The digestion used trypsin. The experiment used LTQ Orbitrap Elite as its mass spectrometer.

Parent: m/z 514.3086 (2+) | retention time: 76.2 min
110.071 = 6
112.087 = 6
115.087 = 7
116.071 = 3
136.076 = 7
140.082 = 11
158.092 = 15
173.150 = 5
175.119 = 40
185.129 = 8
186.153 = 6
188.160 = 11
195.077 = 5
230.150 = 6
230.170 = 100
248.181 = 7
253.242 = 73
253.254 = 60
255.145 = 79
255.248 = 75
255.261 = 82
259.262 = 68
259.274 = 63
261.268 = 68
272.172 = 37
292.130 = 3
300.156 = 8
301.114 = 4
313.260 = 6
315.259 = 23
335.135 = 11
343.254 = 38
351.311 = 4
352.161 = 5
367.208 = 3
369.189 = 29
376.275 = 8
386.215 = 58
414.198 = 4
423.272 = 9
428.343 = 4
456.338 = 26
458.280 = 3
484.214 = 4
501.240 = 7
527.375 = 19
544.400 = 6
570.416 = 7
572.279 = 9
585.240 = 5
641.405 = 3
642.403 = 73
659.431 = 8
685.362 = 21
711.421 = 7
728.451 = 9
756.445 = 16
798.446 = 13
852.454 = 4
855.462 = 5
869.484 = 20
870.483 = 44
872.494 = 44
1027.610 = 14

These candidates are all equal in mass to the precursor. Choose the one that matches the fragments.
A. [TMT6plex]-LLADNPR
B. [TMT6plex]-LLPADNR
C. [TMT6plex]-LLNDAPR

Candidate A: [TMT6plex]-LLADNPR. Series b and y, matched ions: 11 for A, 5 for B and 7 for C.

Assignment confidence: high, 99%
Marked peaks:
230.17  tag ion
255.15  y2-NH3
642.40  b4
386.22  y3
175.12  y1
343.25  b1
272.17  y2
369.19  y3-NH3
456.34  b2
315.26  a1
685.36  y6
527.38  b3
756.45  b5
158.09  y1-NH3
1027.61  precursor
572.28  y5
728.45  a5
300.16  internal LAD
501.24  y4
112.09  Imm-R-NH3
428.34  a2
414.20  internal LADN
484.21  y4-NH3
301.11  internal ADN